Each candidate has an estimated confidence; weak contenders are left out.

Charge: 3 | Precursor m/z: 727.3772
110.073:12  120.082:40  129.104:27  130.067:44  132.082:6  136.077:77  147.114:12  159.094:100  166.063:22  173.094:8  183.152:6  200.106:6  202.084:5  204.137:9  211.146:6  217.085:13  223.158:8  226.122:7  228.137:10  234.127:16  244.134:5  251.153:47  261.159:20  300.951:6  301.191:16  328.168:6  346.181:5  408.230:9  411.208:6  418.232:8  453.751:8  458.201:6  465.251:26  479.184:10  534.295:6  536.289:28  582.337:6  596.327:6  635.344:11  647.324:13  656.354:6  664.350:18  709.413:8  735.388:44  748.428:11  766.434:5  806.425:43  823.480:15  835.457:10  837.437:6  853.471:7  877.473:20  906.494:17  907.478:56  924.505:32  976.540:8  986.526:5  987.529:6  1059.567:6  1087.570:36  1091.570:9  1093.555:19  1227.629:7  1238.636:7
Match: IHPTFLGSAYWTAAQAGFNK
Reliability: 99%
Mods: none; Molecular formula: C103H146N26O27; Mass error: +11.3 ppm; Explained intensity: 72%
Matched peaks: 110.073 (imm(H)) | 120.082 (imm(F)) | 129.104 (y(1)-H2O) | 136.077 (imm(Y)) | 147.114 (y(1)) | 159.094 (imm(W)) | 173.094 (internal-TA) | 200.106 (internal-AQ) | 223.158 (a(2)) | 244.134 (y(2)-NH3) | 251.153 (b(2)) | 261.159 (y(2)) | 328.168 (internal-AQAG) | 346.181 (internal-PTF) | 408.230 (y(3)) | 418.232 (b(8)-H2O^2) | 453.751 (b(9)-H2O^2) | 465.251 (y(4)) | 536.289 (y(5)) | 596.327 (b(5)) | 647.324 (y(6)-NH3) | 664.350 (y(6)) | 709.413 (b(6)) | 735.388 (y(7)) | 748.428 (b(7)-H2O) | 766.434 (b(7)) | 806.425 (y(8)) | 835.457 (b(8)-H2O) | 853.471 (b(8)) | 906.494 (b(9)-H2O) | 907.478 (y(9)) | 924.505 (b(9)) | 1087.570 (b(10)) | 1093.555 (y(10))
Probably co-isolated: TDFDVELTSAGTAK, 2+, precursor 727.86. Ions: 217.085 (b(2)) | 479.184 (b(4)) | 534.295 (y(6)) | 635.344 (y(7)) | 877.473 (y(9)) | 976.540 (y(10)) | 1091.570 (y(11)) | 1238.636 (y(12))

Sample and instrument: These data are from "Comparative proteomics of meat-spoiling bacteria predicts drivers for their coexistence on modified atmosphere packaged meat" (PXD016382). Experimental condition: material: bacterial cells; medium: meat simulation medium; time: exponential growth phase. The proteins were cleaved with trypsin. Spectra were acquired by HCD fragmentation; the instrument was Q Exactive HF-X.